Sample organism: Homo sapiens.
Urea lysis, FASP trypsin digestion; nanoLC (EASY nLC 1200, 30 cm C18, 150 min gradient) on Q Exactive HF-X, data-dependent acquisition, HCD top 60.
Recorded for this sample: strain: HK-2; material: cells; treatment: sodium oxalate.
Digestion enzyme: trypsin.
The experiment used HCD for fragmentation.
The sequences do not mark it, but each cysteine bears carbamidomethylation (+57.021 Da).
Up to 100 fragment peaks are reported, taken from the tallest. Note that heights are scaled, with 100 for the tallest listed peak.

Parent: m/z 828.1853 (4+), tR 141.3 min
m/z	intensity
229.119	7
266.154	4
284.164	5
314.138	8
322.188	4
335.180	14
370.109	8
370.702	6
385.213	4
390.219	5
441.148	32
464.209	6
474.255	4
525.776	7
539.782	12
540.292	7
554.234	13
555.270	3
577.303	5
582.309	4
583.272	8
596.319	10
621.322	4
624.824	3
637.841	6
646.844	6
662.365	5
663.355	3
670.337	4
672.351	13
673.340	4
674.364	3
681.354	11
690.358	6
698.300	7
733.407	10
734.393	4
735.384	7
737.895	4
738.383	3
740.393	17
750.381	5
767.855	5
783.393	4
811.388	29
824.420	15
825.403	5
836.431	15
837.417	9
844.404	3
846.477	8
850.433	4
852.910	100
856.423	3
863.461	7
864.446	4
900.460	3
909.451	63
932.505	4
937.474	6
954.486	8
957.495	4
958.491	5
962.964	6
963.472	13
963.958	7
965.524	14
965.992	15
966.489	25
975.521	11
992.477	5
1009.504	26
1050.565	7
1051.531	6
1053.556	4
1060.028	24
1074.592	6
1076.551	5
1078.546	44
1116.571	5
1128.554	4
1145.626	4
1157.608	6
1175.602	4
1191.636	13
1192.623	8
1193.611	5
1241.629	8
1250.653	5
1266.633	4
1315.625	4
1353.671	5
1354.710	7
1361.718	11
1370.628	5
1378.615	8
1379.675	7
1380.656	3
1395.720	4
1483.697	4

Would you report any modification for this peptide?
No modification to report.

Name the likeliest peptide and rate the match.
DISMNHLPGLLTSLLGLRPECEQSALEGMK
How sure: very strong, 99%

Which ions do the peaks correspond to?
335.180  y3
464.209  y4
577.303  y5
735.384  y7
992.477  y9
1378.615  y12
767.855  y13++
852.910  y15++
909.451  y16++
965.992  y17++
1009.504  y18++
673.340  y18+++
1060.028  y19++
1116.571  y20++
229.119  b2
698.300  b6
811.388  b7
1078.546  b10
539.782  b10++
1191.636  b11
596.319  b11++
646.844  b12++
1379.675  b13
690.358  b13++
844.404  y15-NH3++
900.460  y16-H2O++
957.495  y17-NH3++
1051.531  y19-NH3++
1192.623  y22-H2O++
1241.629  y23-NH3++
637.841  b12-H2O++
1361.718  b13-H2O
681.354  b13-H2O++
737.895  b14-H2O++
738.383  b14-NH3++
966.489  y17++ isotope

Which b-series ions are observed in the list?
b2, b6, b7, b10, b11, b12 and b13.

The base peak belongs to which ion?
m/z 852.910: y15++, the last 15 residues (GLRPECEQSALEGMK), charge 2+.

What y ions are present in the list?
y3, y4, y5, y7, y9, y12, y13, y15, y16, y17, y18, y19 and y20.

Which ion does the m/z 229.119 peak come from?
The signal at m/z 229.119 corresponds to b2, namely the first 2 residues (DI), charge 1+.